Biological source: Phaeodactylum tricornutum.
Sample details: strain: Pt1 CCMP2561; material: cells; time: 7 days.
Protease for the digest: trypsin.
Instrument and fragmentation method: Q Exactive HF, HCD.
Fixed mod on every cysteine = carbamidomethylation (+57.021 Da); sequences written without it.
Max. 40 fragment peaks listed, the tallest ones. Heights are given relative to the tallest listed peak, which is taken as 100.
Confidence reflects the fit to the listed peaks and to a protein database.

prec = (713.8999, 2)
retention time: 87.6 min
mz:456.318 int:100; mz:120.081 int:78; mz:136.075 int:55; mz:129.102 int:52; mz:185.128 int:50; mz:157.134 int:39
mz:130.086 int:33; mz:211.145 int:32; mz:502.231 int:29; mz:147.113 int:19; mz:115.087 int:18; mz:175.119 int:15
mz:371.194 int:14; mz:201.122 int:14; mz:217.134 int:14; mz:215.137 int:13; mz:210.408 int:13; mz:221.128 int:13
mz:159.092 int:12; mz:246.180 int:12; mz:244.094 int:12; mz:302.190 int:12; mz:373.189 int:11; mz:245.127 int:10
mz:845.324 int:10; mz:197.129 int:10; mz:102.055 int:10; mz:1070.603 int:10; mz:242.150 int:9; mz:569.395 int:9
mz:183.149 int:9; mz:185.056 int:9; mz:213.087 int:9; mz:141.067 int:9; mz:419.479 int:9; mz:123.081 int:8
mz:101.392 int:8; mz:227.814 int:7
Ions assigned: E immonium 102.06, F immonium 120.08, y1-18 129.10, y1-17 130.09, y1 147.11, a2 157.13, int(IP-28) 183.15, b2 185.13, int(IP) 211.15, int(DP) 213.09, int(PF-28) 217.13, b3 242.15, int(AGD) 244.09, int(PF) 245.13, y2 246.18, int(QEI) 371.19, int(PFQ) 373.19, y4 456.32, int(PFQE) 502.23, y5 569.40, y9 1070.60
Likeliest peptide: IAGDPFQEIPLVK
Assignment confidence: 99%
Calculated mass: 1425.7868 Da | Error: -1.1 ppm | Bond coverage: 7 of 12 | Source protein: NAD(P)-binding domain-containing protein (PTTT1_LOCUS40423, A0A8J9SFD2) | Neutral mass: 1425.785 Da | Residues whose order the peaks leave open: I1-A2, P5-E8, P10-L11